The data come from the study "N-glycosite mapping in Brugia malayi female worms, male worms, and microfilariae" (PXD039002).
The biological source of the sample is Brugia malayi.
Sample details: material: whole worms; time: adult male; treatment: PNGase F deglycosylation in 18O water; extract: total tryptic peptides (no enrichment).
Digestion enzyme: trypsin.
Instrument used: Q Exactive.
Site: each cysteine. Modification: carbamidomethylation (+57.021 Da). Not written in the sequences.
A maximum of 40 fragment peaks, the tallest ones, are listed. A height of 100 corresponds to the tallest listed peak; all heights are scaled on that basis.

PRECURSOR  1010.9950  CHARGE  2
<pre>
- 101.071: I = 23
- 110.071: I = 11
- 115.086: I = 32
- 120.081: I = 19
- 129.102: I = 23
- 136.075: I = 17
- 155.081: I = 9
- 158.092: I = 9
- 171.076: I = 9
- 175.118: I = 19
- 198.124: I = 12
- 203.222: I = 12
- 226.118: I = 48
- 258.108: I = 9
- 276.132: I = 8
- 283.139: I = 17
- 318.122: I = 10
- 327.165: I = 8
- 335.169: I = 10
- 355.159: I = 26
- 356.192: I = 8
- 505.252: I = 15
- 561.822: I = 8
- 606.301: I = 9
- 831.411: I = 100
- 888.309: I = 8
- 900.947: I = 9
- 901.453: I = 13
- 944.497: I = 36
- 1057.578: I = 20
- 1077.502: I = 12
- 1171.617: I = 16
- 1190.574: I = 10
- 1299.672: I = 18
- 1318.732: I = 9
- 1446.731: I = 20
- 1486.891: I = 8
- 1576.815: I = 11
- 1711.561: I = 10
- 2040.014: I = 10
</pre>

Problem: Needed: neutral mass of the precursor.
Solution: Neutral mass = 2 × (m/z − 1.00728) = 2019.975 Da.

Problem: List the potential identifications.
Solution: {"YGPQEFQNILPQTGLCR": "99%"}

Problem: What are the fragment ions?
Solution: 831.411 is y7+, 226.118 is internal PQ, 944.497 is y8+, 355.159 is internal PQE, 101.071 is Q immonium, 1057.578 is y9+, 1446.731 is y12+, 175.118 is y1+, 120.081 is F immonium, 1299.672 is y11+, 136.075 is Y immonium, 283.139 is internal GPQ, 1171.617 is y10+, 505.252 is y4+, 901.453 is y15++ 13C, 198.124 is internal PQ-CO, 1077.502 is b9+, 318.122 is y2-NH3+, 1190.574 is b10+, 606.301 is y5+, 155.081 is internal GP, 900.947 is y15++, 158.092 is y1-NH3+, 258.108 is internal QE, 276.132 is internal FQ, 327.165 is internal PQT, 356.192 is internal QNI

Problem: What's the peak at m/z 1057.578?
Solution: That's y9+ at m/z 1057.578, in other words the last 9 residues (ILPQTGLCR), charge 1+.